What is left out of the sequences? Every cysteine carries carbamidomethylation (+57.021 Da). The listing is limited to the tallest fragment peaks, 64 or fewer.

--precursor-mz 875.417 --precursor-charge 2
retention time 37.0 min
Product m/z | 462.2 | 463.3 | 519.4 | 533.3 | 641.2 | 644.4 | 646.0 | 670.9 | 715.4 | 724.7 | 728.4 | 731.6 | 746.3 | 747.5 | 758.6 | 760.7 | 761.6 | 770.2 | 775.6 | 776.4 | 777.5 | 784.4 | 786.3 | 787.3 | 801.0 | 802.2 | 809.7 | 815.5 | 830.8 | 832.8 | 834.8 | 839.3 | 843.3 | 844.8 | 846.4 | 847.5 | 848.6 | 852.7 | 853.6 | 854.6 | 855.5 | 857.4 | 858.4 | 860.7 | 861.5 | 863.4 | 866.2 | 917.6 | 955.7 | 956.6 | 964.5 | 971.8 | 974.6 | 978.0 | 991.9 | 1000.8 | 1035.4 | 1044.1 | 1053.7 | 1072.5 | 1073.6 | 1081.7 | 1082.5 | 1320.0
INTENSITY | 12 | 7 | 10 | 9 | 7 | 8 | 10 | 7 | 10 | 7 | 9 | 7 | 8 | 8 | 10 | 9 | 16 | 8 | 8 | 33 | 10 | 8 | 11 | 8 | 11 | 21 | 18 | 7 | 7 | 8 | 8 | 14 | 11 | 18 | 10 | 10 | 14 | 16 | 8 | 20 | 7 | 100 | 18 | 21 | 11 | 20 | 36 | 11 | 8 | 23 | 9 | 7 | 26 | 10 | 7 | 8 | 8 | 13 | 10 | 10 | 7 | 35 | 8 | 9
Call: AAQVSEEASTPQGFNTL, tentative
Neutral mass: 1748.819 Da
Fragment annotation: 533.3 -> y5-H2O+, 715.4 -> b7+, 776.4 -> y7+, 777.5 -> y7+ iso1, 786.3 -> b8+, 866.2 -> prec-H2O++, 956.6 -> b10-H2O+, 964.5 -> y9+, 974.6 -> b10+, 1035.4 -> y10+

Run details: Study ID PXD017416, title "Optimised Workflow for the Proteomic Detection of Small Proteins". The specimen is from Bacillus subtilis subsp. subtilis str. 168. Sample conditions: strain: 168 trp+; material: cells (intracellular proteins); extract: Lys-C digest; method: LTQ Orbitrap Elite, CID. Peptide fragmentation: CID. Expect fragment mass errors of up to 0.5 m/z.